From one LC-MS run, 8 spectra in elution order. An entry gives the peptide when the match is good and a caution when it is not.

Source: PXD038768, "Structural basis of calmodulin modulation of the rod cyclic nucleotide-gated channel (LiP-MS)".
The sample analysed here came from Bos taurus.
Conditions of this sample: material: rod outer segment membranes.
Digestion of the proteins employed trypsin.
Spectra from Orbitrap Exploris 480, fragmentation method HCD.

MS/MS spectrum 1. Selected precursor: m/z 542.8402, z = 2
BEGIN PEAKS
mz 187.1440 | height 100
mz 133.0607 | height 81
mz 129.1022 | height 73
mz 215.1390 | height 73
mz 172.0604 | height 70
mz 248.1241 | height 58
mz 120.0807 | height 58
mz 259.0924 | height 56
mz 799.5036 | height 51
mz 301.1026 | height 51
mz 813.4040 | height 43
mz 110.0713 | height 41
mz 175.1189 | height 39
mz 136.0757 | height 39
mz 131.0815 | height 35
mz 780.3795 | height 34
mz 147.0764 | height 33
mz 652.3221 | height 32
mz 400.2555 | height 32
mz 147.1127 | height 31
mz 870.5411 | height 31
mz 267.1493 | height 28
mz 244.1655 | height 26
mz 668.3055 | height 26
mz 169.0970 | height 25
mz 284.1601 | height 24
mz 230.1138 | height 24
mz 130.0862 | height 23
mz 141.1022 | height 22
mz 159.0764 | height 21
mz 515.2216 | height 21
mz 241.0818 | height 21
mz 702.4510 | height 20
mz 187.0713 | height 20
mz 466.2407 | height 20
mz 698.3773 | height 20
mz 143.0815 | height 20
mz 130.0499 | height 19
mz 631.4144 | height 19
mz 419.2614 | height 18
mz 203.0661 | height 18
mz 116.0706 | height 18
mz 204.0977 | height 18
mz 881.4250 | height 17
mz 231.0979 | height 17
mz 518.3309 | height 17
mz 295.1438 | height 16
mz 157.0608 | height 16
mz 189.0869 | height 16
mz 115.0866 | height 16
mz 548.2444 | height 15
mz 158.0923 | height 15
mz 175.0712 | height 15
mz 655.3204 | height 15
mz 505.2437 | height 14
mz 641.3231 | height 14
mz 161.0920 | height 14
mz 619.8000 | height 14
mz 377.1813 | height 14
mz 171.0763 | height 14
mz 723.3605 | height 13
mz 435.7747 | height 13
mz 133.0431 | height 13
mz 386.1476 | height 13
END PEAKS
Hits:
  TIAPALVSK(+57.02)K - moderate, 75%
  anything else - very weak, 25%
Assigned peaks:
- 129.1022: y1-H2O
- 130.0862: y1-NH3
- 147.1127: y1
- 187.1440: a2
- 215.1390: b2
- 400.2555: y7^2
- 419.2614: y3
- 435.7747: y8^2
- 518.3309: y4
- 631.4144: y5
- 702.4510: y6
- 799.5036: y7
- 870.5411: y8

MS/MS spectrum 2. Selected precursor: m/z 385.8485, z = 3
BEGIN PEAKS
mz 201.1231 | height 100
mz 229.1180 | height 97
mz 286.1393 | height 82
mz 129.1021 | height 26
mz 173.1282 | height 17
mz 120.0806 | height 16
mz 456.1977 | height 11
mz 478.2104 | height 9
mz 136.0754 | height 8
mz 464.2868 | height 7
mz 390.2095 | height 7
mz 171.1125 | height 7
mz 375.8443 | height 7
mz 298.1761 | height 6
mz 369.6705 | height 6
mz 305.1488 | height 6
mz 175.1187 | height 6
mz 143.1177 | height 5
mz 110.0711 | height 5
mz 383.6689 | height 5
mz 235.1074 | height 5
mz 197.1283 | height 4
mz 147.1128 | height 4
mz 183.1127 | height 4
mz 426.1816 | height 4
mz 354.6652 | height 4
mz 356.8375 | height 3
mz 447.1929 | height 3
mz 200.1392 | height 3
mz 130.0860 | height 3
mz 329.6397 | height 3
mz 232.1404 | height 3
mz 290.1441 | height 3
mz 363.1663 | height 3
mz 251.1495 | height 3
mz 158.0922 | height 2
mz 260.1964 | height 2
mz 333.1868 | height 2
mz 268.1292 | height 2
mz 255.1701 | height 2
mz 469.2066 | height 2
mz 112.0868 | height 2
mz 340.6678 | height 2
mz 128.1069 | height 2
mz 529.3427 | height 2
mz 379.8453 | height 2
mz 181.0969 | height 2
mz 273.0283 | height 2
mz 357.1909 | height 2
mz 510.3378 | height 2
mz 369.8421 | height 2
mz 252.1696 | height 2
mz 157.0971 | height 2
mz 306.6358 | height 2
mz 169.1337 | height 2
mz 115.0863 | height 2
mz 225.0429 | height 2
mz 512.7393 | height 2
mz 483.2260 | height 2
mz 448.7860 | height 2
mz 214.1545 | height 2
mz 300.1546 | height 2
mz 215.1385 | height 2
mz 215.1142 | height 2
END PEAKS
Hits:
  SLGELVEGTGR with a calcium ion in place of two protons (+37.947 Da) (unlocalised) - strong, 90%
Species: Bos taurus
Assigned peaks:
- 112.0868: immonium R-NH3
- 158.0922: y1-NH3
- 173.1282: a2
- 175.1187: y1
- 183.1127: b2-H2O
- 201.1231: b2
- 215.1142: y2-NH3
- 232.1404: y2
- 268.1292: int VEG-H2O
- 286.1393: int VEG
- 333.1868: y3
- 356.8375: y10^3
- 379.8453: prec-H2O^3
- 390.2095: y4
- 469.2066: y9-H2O^2
- 478.2104: y9^2

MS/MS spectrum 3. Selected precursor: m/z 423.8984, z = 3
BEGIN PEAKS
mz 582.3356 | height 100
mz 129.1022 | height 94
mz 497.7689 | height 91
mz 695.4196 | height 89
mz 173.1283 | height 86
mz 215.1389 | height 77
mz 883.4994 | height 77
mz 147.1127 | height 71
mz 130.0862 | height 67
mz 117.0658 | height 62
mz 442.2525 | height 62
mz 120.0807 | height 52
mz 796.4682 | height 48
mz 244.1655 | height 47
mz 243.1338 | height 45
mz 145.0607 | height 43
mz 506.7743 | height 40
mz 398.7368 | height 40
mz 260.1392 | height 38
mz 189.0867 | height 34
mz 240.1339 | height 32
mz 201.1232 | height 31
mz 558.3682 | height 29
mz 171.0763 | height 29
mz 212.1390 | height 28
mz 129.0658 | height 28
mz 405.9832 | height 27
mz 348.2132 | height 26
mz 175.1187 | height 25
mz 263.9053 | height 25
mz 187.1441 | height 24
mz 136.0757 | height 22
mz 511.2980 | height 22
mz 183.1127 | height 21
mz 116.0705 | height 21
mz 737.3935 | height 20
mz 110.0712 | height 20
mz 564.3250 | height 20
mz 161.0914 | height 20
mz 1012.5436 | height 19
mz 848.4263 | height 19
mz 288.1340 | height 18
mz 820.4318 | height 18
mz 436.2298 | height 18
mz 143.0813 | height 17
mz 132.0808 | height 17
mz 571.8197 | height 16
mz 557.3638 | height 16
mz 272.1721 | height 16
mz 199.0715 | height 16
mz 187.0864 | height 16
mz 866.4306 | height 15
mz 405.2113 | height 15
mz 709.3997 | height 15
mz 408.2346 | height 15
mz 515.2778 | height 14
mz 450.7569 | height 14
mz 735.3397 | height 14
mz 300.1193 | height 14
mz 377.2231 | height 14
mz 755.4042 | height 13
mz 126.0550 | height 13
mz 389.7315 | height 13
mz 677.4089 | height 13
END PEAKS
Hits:
  GSLESTLAH(+57.02)GLK - moderate, 70%
  anything else - very weak, 30%
Assigned peaks:
- 110.0712: immonium H
- 117.0658: a2
- 129.1022: y1-H2O
- 130.0862: y1-NH3
- 145.0607: b2
- 147.1127: y1
- 161.0914: int ST-CO
- 171.0763: int ST-H2O
- 173.1283: int SL-CO
- 183.1127: int SL-H2O
- 187.1441: int TL-CO
- 189.0867: int ST
- 201.1232: int SL
- 215.1389: int TL
- 240.1339: b3-H2O
- 243.1338: int LE
- 348.2132: y6^2
- 389.7315: y7-H2O^2
- 398.7368: y7^2
- 436.2298: int LAH(+57.02)G
- 442.2525: y8^2
- 497.7689: y9-H2O^2
- 506.7743: y9^2
- 511.2980: y4
- 582.3356: y5
- 695.4196: y6
- 796.4682: y7
- 883.4994: y8
- 1012.5436: y9

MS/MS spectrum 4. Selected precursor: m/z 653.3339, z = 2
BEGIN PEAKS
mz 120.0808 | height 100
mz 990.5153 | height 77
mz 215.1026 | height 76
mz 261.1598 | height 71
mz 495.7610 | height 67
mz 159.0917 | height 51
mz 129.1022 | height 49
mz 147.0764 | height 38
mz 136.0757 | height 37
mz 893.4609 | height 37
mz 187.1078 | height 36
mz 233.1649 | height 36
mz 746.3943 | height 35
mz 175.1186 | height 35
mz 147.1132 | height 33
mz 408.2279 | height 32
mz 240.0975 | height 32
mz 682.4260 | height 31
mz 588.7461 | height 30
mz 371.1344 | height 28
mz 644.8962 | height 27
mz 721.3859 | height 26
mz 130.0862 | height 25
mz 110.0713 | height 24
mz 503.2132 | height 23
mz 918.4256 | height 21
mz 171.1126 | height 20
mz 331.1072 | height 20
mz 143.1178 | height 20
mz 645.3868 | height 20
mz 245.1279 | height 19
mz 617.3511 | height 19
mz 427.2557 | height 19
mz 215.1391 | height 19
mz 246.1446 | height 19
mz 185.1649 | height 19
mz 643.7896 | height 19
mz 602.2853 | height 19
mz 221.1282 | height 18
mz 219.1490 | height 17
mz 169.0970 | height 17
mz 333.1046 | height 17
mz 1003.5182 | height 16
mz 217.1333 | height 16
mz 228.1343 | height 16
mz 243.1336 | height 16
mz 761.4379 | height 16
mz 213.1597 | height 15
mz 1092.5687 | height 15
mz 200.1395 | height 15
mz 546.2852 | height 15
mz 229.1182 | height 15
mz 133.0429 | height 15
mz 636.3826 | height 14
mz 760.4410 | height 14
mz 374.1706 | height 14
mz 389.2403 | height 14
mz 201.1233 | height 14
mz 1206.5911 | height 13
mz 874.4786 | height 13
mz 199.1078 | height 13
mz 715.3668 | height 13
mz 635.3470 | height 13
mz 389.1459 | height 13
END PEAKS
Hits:
  VDTPFEEVLEK - very strong, 99%
Elemental formula: C59H92N12O21
Precursor mass error: +2.5 ppm
Bond coverage: 8 of 10
Species: Bos taurus
Termini: one end was not made by the enzyme
Assigned peaks:
- 120.0808: immonium F
- 129.1022: y1-H2O
- 130.0862: y1-NH3
- 147.1132: y1
- 187.1078: a2
- 215.1026: b2
- 374.1706: int PFE
- 389.2403: y3
- 495.7610: y8^2
- 503.2132: int PFEE
- 546.2852: y9^2
- 602.2853: int PFEEV
- 617.3511: y5
- 715.3668: int PFEEVL
- 746.3943: y6
- 893.4609: y7
- 990.5153: y8
- 1206.5911: y10

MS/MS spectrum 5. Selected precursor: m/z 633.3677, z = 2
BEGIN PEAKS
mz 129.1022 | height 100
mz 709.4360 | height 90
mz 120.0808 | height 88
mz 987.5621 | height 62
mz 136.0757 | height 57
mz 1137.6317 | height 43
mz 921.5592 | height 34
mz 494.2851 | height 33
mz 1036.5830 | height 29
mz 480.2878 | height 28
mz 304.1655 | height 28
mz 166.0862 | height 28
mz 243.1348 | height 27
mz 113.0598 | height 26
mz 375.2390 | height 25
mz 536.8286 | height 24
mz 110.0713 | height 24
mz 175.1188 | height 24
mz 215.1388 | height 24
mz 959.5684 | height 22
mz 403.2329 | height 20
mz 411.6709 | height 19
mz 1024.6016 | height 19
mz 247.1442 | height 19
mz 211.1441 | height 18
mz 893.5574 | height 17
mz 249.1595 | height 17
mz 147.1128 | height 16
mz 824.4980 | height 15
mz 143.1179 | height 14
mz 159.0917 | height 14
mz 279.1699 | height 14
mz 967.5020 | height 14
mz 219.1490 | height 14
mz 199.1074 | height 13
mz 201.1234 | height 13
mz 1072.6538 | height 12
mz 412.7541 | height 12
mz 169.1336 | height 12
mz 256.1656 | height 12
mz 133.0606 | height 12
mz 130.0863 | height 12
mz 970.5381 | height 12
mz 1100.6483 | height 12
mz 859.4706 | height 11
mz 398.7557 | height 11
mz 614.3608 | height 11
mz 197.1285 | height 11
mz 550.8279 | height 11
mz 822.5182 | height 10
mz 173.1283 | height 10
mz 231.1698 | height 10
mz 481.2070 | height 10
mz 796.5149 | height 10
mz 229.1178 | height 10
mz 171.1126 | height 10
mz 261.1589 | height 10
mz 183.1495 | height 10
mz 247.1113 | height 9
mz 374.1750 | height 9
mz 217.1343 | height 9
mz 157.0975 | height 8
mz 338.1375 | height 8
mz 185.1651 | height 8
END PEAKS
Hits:
  KTDLRPIYIF - very strong, 99%
Elemental formula: C61H96N14O15
Precursor mass error: +2.3 ppm
Bond coverage: 7 of 9
Species: Bos taurus
Termini: one end was not made by the enzyme
Assigned peaks:
- 120.0808: immonium F
- 136.0757: immonium Y
- 166.0862: y1
- 261.1589: y2-H2O
- 279.1699: y2
- 412.7541: b7^2
- 494.2851: b8^2
- 550.8279: b9^2
- 614.3608: b5
- 824.4980: b7
- 921.5592: y7
- 959.5684: a8
- 970.5381: b8-NH3
- 987.5621: b8
- 1036.5830: y8
- 1072.6538: a9
- 1100.6483: b9
- 1137.6317: y9

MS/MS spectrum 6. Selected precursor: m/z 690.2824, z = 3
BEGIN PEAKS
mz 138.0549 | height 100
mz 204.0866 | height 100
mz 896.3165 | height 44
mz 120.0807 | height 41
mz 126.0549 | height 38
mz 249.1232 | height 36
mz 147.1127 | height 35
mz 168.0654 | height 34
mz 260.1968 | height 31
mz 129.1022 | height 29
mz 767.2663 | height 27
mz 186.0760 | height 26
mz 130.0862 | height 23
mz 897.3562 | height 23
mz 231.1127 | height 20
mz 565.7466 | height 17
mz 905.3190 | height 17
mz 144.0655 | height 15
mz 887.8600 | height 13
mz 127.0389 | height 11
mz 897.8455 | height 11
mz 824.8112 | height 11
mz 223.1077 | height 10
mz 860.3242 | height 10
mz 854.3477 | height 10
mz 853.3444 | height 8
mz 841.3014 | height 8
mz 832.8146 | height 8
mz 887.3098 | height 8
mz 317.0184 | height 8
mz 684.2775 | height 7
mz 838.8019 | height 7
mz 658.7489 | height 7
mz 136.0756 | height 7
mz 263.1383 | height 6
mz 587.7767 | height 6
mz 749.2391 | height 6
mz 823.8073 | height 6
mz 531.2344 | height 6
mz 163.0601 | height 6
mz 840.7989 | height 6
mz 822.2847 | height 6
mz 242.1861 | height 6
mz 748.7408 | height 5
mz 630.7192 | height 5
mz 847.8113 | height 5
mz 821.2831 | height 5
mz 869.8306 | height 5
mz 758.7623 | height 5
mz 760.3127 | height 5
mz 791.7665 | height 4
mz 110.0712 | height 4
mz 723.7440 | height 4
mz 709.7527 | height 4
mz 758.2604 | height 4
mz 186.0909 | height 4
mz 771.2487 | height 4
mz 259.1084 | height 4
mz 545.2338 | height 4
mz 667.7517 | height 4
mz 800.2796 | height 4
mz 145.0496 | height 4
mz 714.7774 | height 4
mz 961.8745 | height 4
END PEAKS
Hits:
  EFSGENLGFWEAC(+57.02)EDLK and a potassium ion in place of a proton (+37.956 Da), position not fixed by the fragments - weak, 40%
  anything else - weak, 60%
Assigned peaks:
- 120.0807: immonium F
- 129.1022: y1-H2O
- 130.0862: y1-NH3
- 147.1127: y1
- 242.1861: y2-H2O
- 249.1232: a2
- 259.1084: b2-H2O
- 260.1968: y2
- 684.2775: prec-H2O^3
- 760.3127: y12^2
- 853.3444: y14^2
- 887.8600: y15-H2O^2
- 961.8745: y16-NH3^2

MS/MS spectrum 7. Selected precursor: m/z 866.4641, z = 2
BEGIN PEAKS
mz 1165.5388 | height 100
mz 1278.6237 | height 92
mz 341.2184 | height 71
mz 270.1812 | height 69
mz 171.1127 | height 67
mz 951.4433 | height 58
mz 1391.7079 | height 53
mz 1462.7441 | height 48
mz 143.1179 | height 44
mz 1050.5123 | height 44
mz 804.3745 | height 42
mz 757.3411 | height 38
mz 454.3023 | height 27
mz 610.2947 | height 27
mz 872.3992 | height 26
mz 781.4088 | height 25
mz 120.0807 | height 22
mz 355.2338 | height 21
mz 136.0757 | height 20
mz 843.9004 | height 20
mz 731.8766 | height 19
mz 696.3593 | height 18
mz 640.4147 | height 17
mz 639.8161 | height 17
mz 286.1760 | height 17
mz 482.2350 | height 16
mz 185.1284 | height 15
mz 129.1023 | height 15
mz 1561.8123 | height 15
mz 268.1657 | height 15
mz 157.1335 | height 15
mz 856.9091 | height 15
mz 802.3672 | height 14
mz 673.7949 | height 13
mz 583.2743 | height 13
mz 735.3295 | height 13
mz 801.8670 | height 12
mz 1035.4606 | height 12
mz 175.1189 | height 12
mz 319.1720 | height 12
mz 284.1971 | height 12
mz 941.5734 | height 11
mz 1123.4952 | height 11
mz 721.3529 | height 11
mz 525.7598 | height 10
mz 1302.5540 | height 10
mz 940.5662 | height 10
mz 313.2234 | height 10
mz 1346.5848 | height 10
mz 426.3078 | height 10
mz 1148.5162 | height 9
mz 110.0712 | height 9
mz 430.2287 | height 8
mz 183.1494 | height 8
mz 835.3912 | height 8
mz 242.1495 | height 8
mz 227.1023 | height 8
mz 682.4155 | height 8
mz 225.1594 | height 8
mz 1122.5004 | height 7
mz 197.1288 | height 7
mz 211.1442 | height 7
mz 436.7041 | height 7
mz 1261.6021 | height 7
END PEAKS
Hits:
  AVVALIDVFH(+57.02)QYSGR - strong, 90%
Elemental formula: C79H122N22O22
Precursor mass error: +1.9 ppm
Bond coverage: 12 of 14
Species: Bos taurus
Assigned peaks:
- 110.0712: immonium H
- 120.0807: immonium F
- 136.0757: immonium Y
- 143.1179: a2
- 157.1335: int AL-CO
- 171.1127: b2
- 175.1189: y1
- 185.1284: int AL
- 270.1812: b3
- 284.1971: int VAL
- 313.2234: a4
- 319.1720: y3
- 341.2184: b4
- 426.3078: a5
- 454.3023: b5
- 482.2350: y4
- 525.7598: y8^2
- 583.2743: y9^2
- 610.2947: y5
- 639.8161: y10^2
- 682.4155: b7
- 696.3593: y11^2
- 731.8766: y12^2
- 781.4088: y13^2
- 804.3745: y6
- 951.4433: y7
- 1050.5123: y8
- 1148.5162: y9-NH3
- 1165.5388: y9
- 1261.6021: y10-NH3
- 1278.6237: y10
- 1391.7079: y11
- 1462.7441: y12
- 1561.8123: y13

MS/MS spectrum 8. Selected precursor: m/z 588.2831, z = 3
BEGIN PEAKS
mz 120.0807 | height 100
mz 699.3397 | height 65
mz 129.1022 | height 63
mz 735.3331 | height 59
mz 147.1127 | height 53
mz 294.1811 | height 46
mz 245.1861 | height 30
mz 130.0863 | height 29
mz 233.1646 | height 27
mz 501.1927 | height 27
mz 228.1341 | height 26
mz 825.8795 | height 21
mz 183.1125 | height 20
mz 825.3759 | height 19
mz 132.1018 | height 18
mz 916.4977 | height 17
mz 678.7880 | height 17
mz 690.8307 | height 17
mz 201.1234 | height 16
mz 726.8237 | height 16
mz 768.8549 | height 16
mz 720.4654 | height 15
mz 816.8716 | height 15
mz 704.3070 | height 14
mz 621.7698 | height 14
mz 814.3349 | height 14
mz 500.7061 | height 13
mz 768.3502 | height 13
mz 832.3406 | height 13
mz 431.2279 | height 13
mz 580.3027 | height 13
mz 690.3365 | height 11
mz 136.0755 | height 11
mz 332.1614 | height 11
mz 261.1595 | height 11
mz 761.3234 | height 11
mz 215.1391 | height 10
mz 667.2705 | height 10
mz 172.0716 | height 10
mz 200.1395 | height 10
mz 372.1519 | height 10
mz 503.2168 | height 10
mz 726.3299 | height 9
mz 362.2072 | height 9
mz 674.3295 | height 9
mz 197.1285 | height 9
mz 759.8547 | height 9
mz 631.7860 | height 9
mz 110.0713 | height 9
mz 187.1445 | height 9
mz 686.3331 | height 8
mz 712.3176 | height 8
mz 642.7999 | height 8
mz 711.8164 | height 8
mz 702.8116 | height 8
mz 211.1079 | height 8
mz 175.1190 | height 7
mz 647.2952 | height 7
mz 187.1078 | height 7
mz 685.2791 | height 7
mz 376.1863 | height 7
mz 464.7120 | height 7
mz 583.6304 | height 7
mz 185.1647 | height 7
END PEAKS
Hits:
  LNLEAINYLSAGGDFK plus a calcium ion in place of two protons (+37.947 Da), site not determined - weak, 40%
  anything else - weak, 60%
Assigned peaks:
- 120.0807: immonium F
- 129.1022: y1-H2O
- 130.0863: y1-NH3
- 136.0755: immonium Y
- 147.1127: y1
- 200.1395: a2
- 211.1079: b2-NH3
- 228.1341: b2
- 294.1811: y2
- 647.2952: y12^2
- 702.8116: y13-H2O^2
- 711.8164: y13^2
- 712.3176: y13^2 isotope
- 759.8547: y14-NH3^2
- 768.3502: y14^2
- 768.8549: y14^2 isotope
- 814.3349: y8-H2O
- 816.8716: y15-NH3^2
- 825.3759: y15^2
- 825.8795: y15^2 isotope
- 832.3406: y8